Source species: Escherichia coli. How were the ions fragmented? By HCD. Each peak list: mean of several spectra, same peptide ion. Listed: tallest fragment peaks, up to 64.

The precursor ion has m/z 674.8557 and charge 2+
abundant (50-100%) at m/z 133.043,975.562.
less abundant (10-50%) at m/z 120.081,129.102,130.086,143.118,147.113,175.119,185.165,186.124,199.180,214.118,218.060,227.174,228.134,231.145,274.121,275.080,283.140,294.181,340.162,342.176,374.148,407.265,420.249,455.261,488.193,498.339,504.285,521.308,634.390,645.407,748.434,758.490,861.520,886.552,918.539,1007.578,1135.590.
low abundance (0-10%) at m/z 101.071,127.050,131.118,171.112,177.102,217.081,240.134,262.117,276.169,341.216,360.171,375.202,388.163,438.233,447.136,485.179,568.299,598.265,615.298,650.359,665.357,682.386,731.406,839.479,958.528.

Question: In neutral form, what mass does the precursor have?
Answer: The neutral mass is 1347.697 Da, from (m/z − 1.00728) × 2.

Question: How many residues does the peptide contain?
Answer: Number of residues: 12.

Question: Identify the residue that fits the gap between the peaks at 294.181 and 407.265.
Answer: It works out to 113.084, which fits leucine or isoleucine (L/I) (residue mass 113.084).

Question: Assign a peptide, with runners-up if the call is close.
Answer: [Carbamyl]-GLC[Carbamidomethyl]GGLNINLFK
Estimated confidence: 99%
Could also be: nothing close

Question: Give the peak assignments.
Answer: imm(C(cam)) (133.043) | y9 (975.562) | y4 (521.308) | b2 (214.118) | y2 (294.181) | imm(F) (120.081) | y6 (748.434) | y8 (918.539) | y1-H2O (129.102) | y1 (147.113) | y10 (1135.590) | C[Carbamidomethyl]GG internal (275.080) | y5 (634.390) | GL-CO internal (143.118) | y3 (407.265) | LNIN internal (455.261) | LN internal (228.134) | C[Carbamidomethyl]G internal (218.060) | b5 (488.193) | y7 (861.520) | NIN internal (342.176) | y1-NH3 (130.086) | a2 (186.124) | y4-NH3 (504.285) | LC[Carbamidomethyl] internal (274.121) | b3 (374.148) | GL internal (171.112) | y10++ (568.299) | NLF internal (375.202) | LC[Carbamidomethyl]GG internal (388.163) | y9-NH3 (958.528) | y6-NH3 (731.406) | LNI internal (341.216) | y2-H2O (276.169)

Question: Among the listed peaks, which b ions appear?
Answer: b2, b3 and b5.

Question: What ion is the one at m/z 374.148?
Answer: At m/z 374.148 the ion is b3, which denotes the first 3 residues (GLC), charge 1+.

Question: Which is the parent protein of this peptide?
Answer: ATP synthase gamma chain (atpG, P0ABA6), residues 86 to 97.